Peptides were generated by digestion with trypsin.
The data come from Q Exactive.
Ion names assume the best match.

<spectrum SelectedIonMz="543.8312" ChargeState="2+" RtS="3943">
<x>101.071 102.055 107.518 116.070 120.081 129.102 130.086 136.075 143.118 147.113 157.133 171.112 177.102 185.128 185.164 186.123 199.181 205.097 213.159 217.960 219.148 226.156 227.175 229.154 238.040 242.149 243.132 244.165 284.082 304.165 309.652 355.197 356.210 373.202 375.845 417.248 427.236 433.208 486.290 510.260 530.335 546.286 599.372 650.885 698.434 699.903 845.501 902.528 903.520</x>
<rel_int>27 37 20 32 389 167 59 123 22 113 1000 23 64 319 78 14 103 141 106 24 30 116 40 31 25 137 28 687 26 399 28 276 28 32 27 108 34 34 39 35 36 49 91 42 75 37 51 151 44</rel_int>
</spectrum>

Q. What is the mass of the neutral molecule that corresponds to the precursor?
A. 1085.648 Da, where the mass equals 2 times (m/z − 1.00728).

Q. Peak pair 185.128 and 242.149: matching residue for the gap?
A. The observed gap, 57.021, agrees with the residue mass of glycine (G), 57.021.

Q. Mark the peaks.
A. 102.06 = imm E; 120.08 = imm F; 129.10 = y1-H2O; 130.09 = y1-NH3; 143.12 = int LG-CO; 147.11 = y1; 157.13 = a2; 171.11 = int LG; 177.10 = int GF-CO; 185.13 = b2; 185.16 = int VL-CO; 199.18 = int LL-CO; 205.10 = int GF; 213.16 = int VL; 226.16 = y2-H2O; 227.18 = int LL; 242.15 = b3; 243.13 = int LE; 244.17 = y2; 304.17 = int GFV; 355.20 = y3-H2O; 373.20 = y3; 417.25 = int LGFV; 486.29 = y4; 599.37 = y5; 698.43 = y6; 845.50 = y7; 902.53 = y8

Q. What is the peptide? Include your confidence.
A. {"ALGFVLLEPK": "99%"}

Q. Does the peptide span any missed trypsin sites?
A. No missed sites.

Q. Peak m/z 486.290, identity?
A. The annotation at m/z 486.290 is y4, which stands for the last 4 residues (LEPK), charge 1+.

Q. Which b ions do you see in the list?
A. b2 and b3.

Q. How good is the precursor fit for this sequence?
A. The m/z should be 543.8315 in theory, so the error is -0.6 ppm.